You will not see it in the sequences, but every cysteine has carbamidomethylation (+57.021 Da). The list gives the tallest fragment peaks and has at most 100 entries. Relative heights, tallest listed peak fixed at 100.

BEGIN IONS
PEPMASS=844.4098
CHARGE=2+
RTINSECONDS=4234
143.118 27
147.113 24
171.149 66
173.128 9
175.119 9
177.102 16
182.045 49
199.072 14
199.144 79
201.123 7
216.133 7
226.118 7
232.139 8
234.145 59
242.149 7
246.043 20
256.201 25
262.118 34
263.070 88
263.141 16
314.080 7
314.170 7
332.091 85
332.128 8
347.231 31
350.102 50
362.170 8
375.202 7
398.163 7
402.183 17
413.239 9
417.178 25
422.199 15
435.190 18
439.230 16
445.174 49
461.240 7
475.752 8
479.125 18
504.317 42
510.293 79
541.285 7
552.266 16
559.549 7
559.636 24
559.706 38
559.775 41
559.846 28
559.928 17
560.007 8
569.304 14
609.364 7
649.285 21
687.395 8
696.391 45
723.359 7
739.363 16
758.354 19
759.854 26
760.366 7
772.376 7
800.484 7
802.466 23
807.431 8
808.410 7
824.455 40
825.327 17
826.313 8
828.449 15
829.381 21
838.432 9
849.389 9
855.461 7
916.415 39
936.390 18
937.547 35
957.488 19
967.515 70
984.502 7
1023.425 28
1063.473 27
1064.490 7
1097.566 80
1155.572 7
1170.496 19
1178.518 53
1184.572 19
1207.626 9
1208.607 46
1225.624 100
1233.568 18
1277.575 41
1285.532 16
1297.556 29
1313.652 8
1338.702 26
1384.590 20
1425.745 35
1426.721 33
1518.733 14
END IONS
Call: DM[Oxidation]SIQCIQSVYISK (very likely)
Elemental formula: C71H118N18O25S2 | Precursor error: +5.5 ppm | Intensity explained: 40% | Bonds covered: 11 of 13 | Protein match: X-ray repair cross-complementing protein 6 (XRCC6, P12956) | Position in protein: 61-74 | Neutral mass: 1686.805 Da | Residues whose order the peaks leave open: D1-M2, C6-I7
Fragment ions:
m/z 1225.624: y10
m/z 263.070: b2
m/z 332.091: b3-H2O
m/z 1097.566: y9
m/z 510.293: y4
m/z 234.145: y2
m/z 1178.518: b10
m/z 350.102: b3
m/z 445.174: b4-H2O
m/z 1208.607: y10-NH3
m/z 696.391: y6
m/z 1277.575: b11-CH4SO
m/z 824.455: y7
m/z 1425.745: y12
m/z 347.231: y3
m/z 1338.702: y11
m/z 147.113: y1
m/z 402.183: int(IQC)
m/z 199.072: b2-CH4SO
m/z 807.431: y7-NH3
m/z 216.133: y2-H2O
m/z 609.364: y5

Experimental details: The sample under study is from Homo sapiens. Conditions of this sample: strain: NB4; material: cells; medium: RPMI-1640; method: label-free nanoLC-MS/MS, Q Exactive, Top10 HCD. Fragmentation = HCD.